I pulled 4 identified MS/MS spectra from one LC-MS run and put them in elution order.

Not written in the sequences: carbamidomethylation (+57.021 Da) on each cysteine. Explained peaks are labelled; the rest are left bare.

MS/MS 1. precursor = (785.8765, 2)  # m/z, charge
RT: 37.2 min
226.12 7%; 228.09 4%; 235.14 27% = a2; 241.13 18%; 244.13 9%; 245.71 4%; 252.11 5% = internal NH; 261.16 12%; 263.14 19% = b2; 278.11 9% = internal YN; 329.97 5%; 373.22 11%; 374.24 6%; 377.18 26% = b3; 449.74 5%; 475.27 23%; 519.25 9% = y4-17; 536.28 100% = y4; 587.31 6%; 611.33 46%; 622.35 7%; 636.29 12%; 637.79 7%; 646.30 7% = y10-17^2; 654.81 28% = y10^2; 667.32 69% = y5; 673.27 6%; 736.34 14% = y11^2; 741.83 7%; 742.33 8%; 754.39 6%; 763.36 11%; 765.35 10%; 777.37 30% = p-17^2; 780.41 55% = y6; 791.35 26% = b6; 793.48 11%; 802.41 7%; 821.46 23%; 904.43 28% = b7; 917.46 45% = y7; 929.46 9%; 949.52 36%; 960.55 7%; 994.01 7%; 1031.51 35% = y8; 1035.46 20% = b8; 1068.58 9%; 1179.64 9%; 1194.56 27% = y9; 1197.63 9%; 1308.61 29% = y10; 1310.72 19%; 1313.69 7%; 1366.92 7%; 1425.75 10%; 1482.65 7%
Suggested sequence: VYNYNHLMPTRY, probability 0.99
Order not shown by the fragments: P9-Y12

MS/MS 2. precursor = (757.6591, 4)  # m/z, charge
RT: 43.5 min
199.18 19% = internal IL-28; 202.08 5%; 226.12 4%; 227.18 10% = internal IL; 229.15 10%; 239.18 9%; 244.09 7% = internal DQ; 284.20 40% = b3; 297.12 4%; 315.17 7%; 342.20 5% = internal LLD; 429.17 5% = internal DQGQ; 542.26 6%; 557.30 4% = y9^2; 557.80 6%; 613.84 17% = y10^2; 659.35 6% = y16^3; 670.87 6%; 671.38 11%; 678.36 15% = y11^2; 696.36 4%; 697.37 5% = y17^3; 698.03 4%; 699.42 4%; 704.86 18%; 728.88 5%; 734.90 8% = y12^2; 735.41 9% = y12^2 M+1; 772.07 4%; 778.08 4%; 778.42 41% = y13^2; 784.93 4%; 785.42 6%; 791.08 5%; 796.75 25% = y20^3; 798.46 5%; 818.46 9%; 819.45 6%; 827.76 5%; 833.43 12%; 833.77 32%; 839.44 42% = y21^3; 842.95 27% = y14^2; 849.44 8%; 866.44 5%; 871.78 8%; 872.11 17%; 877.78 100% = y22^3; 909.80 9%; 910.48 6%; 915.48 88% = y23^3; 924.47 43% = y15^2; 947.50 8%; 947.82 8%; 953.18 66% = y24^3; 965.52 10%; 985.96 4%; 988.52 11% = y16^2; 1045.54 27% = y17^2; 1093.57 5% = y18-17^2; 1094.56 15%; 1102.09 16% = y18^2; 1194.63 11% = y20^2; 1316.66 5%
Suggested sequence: GILLDQGQLNKYESLELCRPVLQQGR, probability 0.99
Order not shown by the fragments: G1-I2, G7-Q8, C18-R26

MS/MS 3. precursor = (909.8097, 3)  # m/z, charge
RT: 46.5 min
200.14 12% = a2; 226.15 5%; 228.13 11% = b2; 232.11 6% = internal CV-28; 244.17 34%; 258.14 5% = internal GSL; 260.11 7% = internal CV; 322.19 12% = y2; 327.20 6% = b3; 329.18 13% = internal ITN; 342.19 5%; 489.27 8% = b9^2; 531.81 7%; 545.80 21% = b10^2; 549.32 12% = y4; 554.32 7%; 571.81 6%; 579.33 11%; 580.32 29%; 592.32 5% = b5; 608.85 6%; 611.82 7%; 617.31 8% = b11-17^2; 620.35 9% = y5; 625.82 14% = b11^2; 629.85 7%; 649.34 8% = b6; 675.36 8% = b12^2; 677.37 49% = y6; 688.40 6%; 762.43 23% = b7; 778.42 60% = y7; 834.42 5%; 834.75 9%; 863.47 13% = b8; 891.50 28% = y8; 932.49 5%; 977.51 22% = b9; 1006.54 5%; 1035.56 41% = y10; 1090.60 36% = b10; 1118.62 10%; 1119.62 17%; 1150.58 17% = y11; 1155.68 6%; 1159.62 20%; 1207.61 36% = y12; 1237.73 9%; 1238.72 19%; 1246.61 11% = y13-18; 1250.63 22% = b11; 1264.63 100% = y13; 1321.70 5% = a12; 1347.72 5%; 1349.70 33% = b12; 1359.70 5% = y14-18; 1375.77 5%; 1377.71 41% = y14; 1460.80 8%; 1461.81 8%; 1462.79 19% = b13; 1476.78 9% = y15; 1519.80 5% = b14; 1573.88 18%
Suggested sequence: NLVQHGITNLCVIGGDGSLTGANIFR at M+1, probability 0.90
Order not shown by the fragments: N1-L2, Q4-H5, G17-S18, N23-I24, F25-R26

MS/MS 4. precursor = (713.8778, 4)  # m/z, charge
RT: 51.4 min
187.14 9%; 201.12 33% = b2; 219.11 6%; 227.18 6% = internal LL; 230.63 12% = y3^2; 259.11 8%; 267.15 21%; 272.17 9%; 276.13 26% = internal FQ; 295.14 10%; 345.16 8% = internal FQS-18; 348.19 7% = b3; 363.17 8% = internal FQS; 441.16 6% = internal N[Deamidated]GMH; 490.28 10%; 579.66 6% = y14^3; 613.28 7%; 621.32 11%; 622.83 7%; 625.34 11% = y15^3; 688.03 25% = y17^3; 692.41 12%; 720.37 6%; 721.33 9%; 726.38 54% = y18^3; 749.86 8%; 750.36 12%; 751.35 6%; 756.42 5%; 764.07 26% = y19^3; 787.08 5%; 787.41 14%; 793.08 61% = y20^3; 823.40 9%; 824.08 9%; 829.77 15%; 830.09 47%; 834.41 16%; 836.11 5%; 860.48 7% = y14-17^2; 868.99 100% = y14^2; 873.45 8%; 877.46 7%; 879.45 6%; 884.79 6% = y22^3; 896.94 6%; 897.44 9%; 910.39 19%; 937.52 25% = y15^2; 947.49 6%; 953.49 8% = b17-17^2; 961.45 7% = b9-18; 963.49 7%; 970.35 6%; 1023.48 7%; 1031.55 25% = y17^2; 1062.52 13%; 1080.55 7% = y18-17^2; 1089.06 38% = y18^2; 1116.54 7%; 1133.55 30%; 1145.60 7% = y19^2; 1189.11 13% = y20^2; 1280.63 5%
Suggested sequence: SLFQSIN[Deamidated]GMHPQLLELLNQLDERR, probability 0.90
Order not shown by the fragments: S1-L2, G8-M9, P11-D21, E22-R24

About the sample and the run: Organism: Homo sapiens. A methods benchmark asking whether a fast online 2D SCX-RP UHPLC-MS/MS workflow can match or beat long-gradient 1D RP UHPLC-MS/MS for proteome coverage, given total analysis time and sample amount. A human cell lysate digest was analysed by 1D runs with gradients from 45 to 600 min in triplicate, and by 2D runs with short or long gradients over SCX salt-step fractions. Experimental condition: run type: fraction series; material: cell lysate tryptic digest; method: 2D SCX-RP UHPLC-MS/MS, short gradients; fraction: SCX 100 mM salt step. Fragmentation technique: HCD.